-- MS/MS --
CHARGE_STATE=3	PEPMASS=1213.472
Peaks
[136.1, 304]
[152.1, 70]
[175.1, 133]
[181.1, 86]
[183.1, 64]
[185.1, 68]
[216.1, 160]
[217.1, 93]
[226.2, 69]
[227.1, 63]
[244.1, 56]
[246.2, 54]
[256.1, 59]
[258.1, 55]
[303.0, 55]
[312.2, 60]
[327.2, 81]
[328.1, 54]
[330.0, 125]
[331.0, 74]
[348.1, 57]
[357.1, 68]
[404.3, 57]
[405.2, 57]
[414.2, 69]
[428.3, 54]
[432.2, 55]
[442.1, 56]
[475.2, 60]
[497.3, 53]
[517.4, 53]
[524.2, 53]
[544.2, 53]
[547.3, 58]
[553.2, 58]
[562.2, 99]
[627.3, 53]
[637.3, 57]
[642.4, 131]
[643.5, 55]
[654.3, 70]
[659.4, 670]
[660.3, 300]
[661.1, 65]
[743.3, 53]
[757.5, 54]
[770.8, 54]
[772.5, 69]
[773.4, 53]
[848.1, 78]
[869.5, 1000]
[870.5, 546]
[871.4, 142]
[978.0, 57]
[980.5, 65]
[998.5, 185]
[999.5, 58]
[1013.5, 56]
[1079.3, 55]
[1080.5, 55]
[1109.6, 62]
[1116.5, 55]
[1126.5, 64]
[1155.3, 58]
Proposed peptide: unidentified
Neutral mass: 3637.394 Da

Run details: The biological source of the sample is Mus musculus. Recorded on Orbitrap Fusion Lumos. The fragment scans are low resolution (about ±0.5 m/z).